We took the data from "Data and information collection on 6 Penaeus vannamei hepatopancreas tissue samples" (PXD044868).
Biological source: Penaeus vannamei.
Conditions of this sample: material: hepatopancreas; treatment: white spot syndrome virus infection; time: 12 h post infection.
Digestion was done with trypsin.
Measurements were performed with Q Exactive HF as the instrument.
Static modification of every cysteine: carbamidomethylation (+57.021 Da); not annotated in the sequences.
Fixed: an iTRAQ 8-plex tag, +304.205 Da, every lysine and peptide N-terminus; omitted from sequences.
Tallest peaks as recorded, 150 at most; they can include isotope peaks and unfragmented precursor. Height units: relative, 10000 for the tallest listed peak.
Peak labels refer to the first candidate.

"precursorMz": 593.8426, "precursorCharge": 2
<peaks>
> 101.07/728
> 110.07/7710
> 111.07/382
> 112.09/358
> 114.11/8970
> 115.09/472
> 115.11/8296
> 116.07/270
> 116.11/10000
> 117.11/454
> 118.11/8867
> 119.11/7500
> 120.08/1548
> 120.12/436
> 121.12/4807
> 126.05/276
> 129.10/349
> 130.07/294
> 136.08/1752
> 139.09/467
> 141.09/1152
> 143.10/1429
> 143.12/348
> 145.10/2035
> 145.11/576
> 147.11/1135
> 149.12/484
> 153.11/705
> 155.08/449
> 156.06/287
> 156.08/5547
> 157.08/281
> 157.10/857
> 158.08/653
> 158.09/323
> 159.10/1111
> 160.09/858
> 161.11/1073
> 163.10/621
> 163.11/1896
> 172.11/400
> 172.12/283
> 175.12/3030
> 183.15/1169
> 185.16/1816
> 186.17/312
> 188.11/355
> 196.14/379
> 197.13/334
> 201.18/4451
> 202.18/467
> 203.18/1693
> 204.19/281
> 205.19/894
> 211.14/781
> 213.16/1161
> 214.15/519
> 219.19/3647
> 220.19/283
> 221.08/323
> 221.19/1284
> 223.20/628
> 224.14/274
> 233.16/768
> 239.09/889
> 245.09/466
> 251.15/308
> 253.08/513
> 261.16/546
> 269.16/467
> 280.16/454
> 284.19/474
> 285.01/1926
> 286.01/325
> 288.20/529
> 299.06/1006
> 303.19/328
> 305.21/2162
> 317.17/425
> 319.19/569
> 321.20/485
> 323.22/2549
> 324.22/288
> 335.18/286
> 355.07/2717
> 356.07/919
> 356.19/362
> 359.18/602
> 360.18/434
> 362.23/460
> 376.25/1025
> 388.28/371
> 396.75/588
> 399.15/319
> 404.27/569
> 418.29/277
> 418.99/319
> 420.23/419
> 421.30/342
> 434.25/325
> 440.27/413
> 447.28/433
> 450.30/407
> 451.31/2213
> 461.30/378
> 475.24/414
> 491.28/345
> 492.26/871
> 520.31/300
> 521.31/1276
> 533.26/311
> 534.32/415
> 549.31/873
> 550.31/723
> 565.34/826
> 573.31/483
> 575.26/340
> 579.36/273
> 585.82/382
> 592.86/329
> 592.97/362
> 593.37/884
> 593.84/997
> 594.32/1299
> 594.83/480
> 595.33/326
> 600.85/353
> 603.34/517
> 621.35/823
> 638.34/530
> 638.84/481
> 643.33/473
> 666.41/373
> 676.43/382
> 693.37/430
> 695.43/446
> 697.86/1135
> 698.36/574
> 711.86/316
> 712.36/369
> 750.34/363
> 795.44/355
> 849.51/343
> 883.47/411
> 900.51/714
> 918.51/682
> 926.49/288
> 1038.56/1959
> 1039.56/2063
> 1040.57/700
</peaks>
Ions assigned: 156.08 y1 +H, 269.16 y2 +I, 356.19 y3 +S, 376.25 b1 +A, 447.28 b2 +A, 534.32 b3 +S, 621.35 b4 +S, 918.51 b7 +PIS, 251.15 y2-H2O, 603.34 b4-H2O, 900.51 b7-H2O, 593.84 p(2+), 110.07 immonium H, 305.21 whole tag, 114.11 reporter ion, 115.11 reporter ion, 116.11 reporter ion, 117.11 reporter ion, 118.11 reporter ion, 119.11 reporter ion, 120.12 reporter ion, 121.12 reporter ion, 111.07 immonium H+i, 157.08 y1+i
Proposed sequence: AASSPISIH
Chance of being right: 0.85
Chemical formula: C45[13C]7H87N14[15N]O16; Calculated monoisotopic mass: 1185.6660 Da; Mass error: +3.9 ppm; Bond coverage: 7 of 8; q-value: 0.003; Protein match: Putative spectrin beta chain, non-erythrocytic 2 isoform X1 (C7M84_022168, A0A423U7J3); Residues: 3673-3681; Species: Penaeus vannamei; Measured neutral mass: 1185.671 Da; Specificity: one end was not made by the enzyme; Residues the ladder does not order: P5-I6